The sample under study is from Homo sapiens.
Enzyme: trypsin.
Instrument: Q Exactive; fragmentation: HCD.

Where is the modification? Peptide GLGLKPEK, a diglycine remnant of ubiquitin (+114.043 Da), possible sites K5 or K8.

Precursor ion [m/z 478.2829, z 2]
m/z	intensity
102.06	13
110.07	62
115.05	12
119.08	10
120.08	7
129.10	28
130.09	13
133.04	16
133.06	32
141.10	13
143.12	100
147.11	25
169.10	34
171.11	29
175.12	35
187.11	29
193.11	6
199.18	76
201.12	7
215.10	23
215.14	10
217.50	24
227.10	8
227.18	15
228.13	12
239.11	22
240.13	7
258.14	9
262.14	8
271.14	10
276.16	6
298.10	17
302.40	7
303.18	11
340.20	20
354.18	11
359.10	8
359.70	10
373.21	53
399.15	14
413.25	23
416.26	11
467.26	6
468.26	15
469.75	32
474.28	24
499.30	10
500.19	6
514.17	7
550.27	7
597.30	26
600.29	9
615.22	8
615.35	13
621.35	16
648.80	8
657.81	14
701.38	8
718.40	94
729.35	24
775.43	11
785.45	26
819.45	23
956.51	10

The modification must be on K5, not on K8, to fit y1 at 147.11, y2 at 276.16 and y3 at 373.21. The modification is on K5: GLGLK[GG]PEK.

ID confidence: confident, 99%
Marked peaks: 102.06 [E immonium]; 129.10 [y1-H2O]; 130.09 [y1-NH3]; 143.12 [a2]; 147.11 [y1]; 171.11 [b2]; 228.13 [b3]; 258.14 [y2-H2O]; 276.16 [y2]; 373.21 [y3]; 413.25 [int. GLK[GG]]; 615.35 [y4]; 785.45 [y6]